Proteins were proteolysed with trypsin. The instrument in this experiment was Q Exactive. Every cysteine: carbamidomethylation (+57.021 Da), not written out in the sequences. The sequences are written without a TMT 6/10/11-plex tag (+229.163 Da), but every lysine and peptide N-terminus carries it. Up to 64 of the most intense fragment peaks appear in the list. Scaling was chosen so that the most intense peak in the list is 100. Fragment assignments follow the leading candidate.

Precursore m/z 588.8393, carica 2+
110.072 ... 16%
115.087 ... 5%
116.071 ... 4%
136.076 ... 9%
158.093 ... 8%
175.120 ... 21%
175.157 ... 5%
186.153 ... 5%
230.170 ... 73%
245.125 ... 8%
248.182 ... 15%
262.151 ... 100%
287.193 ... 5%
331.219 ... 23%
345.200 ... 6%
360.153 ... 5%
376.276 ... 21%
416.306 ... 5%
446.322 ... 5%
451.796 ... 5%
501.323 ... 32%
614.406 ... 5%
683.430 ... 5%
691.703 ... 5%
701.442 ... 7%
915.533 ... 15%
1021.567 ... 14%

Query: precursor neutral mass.
Using (m/z − 1.00728) × 2, the mass is 1175.664 Da.

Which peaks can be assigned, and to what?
{"175.120": "y1 +R", "262.151": "y2 +S", "331.219": "b1 +T", "501.323": "b3 +IG", "614.406": "b4 +I", "701.442": "b5 +S", "915.533": "b7 +VD", "158.093": "y1-NH3", "245.125": "y2-NH3", "360.153": "y3-NH3", "683.430": "b5-H2O", "416.306": "a2", "230.170": "cleaved tag"}

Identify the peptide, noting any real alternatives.
TIGISVDSR 0.99

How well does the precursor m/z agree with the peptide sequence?
We calculate m/z 588.8429, so the error is -6.2 ppm.